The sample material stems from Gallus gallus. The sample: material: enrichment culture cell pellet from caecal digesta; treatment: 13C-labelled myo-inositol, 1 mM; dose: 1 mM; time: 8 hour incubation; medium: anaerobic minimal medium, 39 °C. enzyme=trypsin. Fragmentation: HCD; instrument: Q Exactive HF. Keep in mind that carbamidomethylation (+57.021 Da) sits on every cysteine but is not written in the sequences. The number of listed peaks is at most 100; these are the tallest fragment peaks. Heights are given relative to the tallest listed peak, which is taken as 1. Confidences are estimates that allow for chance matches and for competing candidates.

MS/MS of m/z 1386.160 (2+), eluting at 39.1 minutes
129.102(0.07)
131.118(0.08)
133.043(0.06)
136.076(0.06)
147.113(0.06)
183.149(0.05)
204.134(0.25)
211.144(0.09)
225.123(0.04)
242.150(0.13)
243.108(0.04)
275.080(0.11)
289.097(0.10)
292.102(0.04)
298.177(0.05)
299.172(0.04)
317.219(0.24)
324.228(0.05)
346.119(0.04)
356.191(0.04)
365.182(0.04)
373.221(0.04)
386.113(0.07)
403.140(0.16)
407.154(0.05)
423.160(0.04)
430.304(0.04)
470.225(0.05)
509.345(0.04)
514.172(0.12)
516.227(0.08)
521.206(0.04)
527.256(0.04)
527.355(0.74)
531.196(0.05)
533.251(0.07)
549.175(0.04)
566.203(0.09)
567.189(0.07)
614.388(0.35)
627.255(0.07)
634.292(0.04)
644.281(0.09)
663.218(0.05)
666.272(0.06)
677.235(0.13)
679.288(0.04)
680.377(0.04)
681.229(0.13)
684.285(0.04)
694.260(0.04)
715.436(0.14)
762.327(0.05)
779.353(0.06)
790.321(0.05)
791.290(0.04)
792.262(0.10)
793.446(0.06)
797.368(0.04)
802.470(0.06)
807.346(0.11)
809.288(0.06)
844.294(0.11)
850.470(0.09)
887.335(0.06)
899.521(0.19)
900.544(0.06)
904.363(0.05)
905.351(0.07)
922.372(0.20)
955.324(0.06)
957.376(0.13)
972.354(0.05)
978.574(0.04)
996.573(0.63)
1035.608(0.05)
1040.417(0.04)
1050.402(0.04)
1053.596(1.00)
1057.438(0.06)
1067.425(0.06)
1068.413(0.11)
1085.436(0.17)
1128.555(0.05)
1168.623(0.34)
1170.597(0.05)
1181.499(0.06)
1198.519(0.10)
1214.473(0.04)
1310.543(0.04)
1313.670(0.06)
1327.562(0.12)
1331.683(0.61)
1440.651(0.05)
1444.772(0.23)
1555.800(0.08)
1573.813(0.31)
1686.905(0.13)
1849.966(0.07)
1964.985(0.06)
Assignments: 147.113 (y1), 204.134 (y2), 317.219 (y3), 430.304 (y4), 527.355 (y5), 614.388 (y6), 715.436 (y7), 802.470 (y8), 899.521 (y9), 996.573 (y10), 1053.596 (y11), 1168.623 (y12), 1331.683 (y13), 1444.772 (y14), 1573.813 (y15), 1686.905 (y16), 1849.966 (y17), 1964.985 (y18), 1128.555 (y20²⁺), 242.150 (b2), 299.172 (b3), 356.191 (b4), 516.227 (b5), 644.281 (b6), 807.346 (b7), 922.372 (b8), 1085.436 (b9), 1198.519 (b10), 1327.562 (b11), 1440.651 (b12), 129.102 (y1-H2O), 1313.670 (y13-H2O), 1555.800 (y15-H2O), 225.123 (b2-NH3), 627.255 (b6-NH3), 790.321 (b7-NH3), 904.363 (b8-H2O), 905.351 (b8-NH3), 1067.425 (b9-H2O), 1068.413 (b9-NH3), 1181.499 (b10-NH3), 1310.543 (b11-NH3), 779.353 (a7), 1057.438 (a9), 183.149 (int. PL-CO), 211.144 (int. PL), 243.108 (int. QGG), 275.080 (int. GGC), 289.097 (int. CQ), 298.177 (int. SPL), 324.228 (int. PLL), 346.119 (int. GCQ), 403.140 (int. QGGC), 407.154 (int. QYD), 470.225 (int. PPSTS), 567.189 (int. CQYD), 133.043 (imm C(cam)), 136.076 (imm Y)
Peptide matches:
1. LQGGCQYDYIEIYDGPPSTSPLLGK, firm, 99%
Modifications: only the fixed ones
Molecular formula: C124H187N29O41S
Calculated monoisotopic mass: 2770.3160 Da
Bond coverage: 23 of 24
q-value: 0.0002
Observed mass: 2770.305 Da
Residues whose order the peaks leave open: L1-Q2